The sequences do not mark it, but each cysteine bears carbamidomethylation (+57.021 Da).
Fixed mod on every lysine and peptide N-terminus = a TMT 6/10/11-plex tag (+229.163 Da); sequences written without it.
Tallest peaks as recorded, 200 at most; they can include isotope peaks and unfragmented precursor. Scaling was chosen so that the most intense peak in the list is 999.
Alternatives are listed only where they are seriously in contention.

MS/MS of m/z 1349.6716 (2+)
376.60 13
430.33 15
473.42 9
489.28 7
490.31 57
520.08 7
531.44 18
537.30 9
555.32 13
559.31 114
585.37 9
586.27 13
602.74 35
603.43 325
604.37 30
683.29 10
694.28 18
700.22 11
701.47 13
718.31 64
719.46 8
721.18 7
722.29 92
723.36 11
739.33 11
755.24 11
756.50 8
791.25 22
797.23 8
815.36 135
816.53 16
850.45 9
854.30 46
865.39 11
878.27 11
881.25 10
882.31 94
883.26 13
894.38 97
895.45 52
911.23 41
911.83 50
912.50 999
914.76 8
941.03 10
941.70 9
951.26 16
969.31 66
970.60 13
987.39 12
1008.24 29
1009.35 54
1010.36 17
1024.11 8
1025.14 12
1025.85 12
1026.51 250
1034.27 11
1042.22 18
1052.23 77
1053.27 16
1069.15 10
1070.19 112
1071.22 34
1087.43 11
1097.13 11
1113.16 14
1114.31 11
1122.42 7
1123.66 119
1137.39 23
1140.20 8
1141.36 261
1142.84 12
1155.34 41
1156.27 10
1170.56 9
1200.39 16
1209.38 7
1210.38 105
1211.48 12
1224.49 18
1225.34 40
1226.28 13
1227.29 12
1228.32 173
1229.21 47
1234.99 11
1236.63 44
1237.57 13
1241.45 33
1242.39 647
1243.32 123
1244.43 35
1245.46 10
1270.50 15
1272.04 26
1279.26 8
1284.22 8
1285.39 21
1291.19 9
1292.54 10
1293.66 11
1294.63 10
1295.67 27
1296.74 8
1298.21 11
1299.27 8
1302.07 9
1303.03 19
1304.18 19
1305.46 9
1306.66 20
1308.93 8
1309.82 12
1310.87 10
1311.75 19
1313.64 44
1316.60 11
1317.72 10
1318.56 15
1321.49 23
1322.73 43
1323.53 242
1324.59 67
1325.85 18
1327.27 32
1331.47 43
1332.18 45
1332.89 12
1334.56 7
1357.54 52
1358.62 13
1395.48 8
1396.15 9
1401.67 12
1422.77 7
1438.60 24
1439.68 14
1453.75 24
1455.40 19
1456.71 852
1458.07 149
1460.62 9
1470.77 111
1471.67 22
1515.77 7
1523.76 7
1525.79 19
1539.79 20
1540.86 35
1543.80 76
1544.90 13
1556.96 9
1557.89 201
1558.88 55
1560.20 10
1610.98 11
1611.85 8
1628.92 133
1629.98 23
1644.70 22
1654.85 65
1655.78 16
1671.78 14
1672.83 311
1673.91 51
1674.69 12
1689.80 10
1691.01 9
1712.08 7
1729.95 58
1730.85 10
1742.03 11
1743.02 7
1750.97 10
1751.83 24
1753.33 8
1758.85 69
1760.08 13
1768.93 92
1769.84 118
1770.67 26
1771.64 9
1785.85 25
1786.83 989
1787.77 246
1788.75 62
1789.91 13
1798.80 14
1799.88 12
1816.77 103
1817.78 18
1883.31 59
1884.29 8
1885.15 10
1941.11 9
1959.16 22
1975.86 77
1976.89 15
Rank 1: SLEYCSTASIDSENPPDLNK
Conf.: confident, 99%
Modifications: only the fixed ones | Mass error: +2.9 ppm | Bonds covered: 16 of 19 | Species: Homo sapiens | Measured neutral mass: 2697.329 Da
Assigned peaks: 490.31 is y2+; 603.43 is y3+; 718.31 is y4+; 815.36 is y5+; 912.50 is y6+; 1026.51 is y7+; 1242.39 is y9+; 1357.54 is y10+; 1470.77 is y11+; 1557.89 is y12+; 1628.92 is y13+; 1729.95 is y14+; 1816.77 is y15+; 559.31 is b3+; 722.29 is b4+; 882.31 is b5+; 969.31 is b6+; 1141.36 is b8+; 1228.32 is b9+; 1456.71 is b11+; 1543.80 is b12+; 1672.83 is b13+; 1786.83 is b14+; 894.38 is y6-H2O+; 1453.75 is y11-NH3+; 1539.79 is y12-H2O+; 1540.86 is y12-NH3+; 1123.66 is b8-H2O+; 1210.38 is b9-H2O+; 1323.53 is b10-H2O+; 1438.60 is b11-H2O+; 1654.85 is b13-H2O+; 1768.93 is b14-H2O+; 1769.84 is b14-NH3+; 854.30 is a5+; 1313.64 is a10+; 1644.70 is a13+; 1758.85 is a14+; 1070.19 is b7+ or y17++; 604.37 is y3+ M+1; 719.46 is y4+ M+1; 723.36 is b4+ M+1; 816.53 is y5+ M+1; 883.26 is b5+ M+1; 1211.48 is b9-H2O+ M+1; 1229.21 is b9+ M+1; 1243.32 is y9+ M+1; 1324.59 is b10-H2O+ M+1; 1358.62 is y10+ M+1; 1439.68 is b11-H2O+ M+1; 1471.67 is y11+ M+1; 1544.90 is b12+ M+1; 1558.88 is y12+ M+1; 1629.98 is y13+ M+1; 1655.78 is b13-H2O+ M+1; 1673.91 is b13+ M+1; 1730.85 is y14+ M+1; 1770.67 is b14-NH3+ M+1; 1787.77 is b14+ M+1; 1817.78 is y15+ M+1

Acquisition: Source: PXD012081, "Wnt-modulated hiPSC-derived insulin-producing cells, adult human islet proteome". The sample was sourced from Homo sapiens. Sample conditions: run type: fraction series; material: hiPSC-derived pancreatic endocrine cells and adult pancreatic islets (mixed in TMT pool); extract: basic pH reversed-phase peptide fraction. Peptides were generated by digestion with trypsin. Instrument: Orbitrap Fusion (fragmentation by CID). Fragment tolerance: 0.5 m/z.